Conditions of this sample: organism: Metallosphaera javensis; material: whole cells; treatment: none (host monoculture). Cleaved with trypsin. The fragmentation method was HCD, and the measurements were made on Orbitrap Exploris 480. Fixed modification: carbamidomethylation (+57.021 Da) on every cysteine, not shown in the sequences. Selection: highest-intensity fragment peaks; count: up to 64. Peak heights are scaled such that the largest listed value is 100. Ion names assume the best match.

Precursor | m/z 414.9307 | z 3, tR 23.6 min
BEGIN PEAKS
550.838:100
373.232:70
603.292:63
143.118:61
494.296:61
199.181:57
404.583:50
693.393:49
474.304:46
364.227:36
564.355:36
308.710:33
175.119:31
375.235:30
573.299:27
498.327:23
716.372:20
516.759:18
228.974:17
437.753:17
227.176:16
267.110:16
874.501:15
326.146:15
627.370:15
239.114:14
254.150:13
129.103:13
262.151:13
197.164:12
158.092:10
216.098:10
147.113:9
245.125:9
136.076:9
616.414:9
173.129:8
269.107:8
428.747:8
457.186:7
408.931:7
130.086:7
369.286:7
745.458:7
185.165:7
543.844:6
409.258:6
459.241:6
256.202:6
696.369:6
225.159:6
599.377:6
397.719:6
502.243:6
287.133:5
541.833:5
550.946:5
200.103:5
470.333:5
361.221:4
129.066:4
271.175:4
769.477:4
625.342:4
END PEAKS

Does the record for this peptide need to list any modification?
Affirmative: methylation on K1 and methylation on K6.

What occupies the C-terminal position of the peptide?
Arginine, written R.

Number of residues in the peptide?
10 residues long.

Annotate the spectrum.
y1 (175.119) | y2 (262.151) | y3 (375.235) | y4 (474.304) | y5 (616.414) | y5++ (308.710) | y6 (745.458) | y6++ (373.232) | y7 (874.501) | y7++ (437.753) | y8++ (494.296) | y9++ (550.838) | b2 (256.202) | b3 (369.286) | b4 (498.327) | b5 (627.370) | b6 (769.477) | y1-NH3 (158.092) | y2-NH3 (245.125) | y6-H2O++ (364.227) | y7-H2O++ (428.747) | y9-H2O++ (541.833) | a4 (470.333) | a5 (599.377) | parent-H2O+++ (408.931) | parent-NH3+++ (409.258) | int(LI-CO) (199.181) | int(LI) (227.176)

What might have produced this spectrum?
K[+14.0157]LIEEK[+14.0157]VISR
Probability correct: 0.90

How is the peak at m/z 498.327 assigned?
Peak m/z 498.327 -> b4: the first 4 residues (KLIE), charge 1+.

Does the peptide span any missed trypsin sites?
Missed sites: 0.

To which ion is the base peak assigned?
For m/z 550.838, the assignment is y9++: the last 9 residues (LIEEKVISR), charge 2+.

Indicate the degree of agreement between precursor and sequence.
Taking 414.9309 as the calculated m/z, the error equals -0.4 ppm.